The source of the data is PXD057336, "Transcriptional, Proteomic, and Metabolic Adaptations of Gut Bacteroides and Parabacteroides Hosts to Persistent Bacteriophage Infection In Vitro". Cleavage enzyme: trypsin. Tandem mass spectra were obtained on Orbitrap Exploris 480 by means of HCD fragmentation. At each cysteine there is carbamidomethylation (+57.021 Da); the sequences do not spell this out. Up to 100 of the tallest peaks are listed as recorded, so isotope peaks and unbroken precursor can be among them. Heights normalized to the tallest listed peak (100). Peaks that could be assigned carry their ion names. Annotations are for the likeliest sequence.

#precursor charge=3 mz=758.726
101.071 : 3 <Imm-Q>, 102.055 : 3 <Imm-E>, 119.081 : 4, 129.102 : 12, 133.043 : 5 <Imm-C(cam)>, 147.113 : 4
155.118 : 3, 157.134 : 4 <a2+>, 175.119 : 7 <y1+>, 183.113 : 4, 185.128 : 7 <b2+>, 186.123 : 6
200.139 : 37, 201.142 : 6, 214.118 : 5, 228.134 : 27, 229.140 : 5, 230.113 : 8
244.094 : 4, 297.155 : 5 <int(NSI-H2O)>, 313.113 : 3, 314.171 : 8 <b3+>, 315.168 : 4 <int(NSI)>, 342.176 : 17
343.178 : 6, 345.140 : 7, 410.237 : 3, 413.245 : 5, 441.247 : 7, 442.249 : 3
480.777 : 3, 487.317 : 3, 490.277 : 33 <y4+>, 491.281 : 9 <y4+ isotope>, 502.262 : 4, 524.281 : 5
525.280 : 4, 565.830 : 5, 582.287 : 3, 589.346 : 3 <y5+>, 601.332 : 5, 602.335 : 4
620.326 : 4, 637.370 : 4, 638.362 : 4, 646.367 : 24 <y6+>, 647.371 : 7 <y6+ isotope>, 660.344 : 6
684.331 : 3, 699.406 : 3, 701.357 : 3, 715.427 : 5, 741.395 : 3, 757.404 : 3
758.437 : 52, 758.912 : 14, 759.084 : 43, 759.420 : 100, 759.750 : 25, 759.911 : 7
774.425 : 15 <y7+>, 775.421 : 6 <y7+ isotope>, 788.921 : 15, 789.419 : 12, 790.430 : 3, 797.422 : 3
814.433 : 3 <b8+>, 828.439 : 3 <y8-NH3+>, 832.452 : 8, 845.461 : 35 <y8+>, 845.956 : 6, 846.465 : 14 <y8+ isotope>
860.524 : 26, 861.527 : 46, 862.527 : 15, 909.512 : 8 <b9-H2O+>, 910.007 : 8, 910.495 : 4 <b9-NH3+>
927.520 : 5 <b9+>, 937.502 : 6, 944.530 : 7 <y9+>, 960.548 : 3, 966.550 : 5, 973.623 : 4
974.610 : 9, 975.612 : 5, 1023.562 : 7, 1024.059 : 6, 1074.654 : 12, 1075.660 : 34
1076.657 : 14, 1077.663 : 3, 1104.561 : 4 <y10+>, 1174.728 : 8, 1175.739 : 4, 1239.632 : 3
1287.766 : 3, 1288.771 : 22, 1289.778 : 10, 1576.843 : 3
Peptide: LAEVSNSIIDQCVAQGVPFAR, probability 99%
Mods: only the fixed ones
Theoretical neutral mass: 2273.1474 Da
Explained intensity: 22%
Bonds covered: 12 of 20
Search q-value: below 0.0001
Residues whose order the peaks leave open: L1-A2, V4-I8, D10-Q11, P18-A20
Probable co-eluting peptide: NINVTIPYIQVIK/2 at m/z 757.95, with y1+ 147.113, b2+ 228.134, b3+ 342.176, b4+ 441.247, y7+ 860.524, y9+ 1074.654, y11+ 1287.766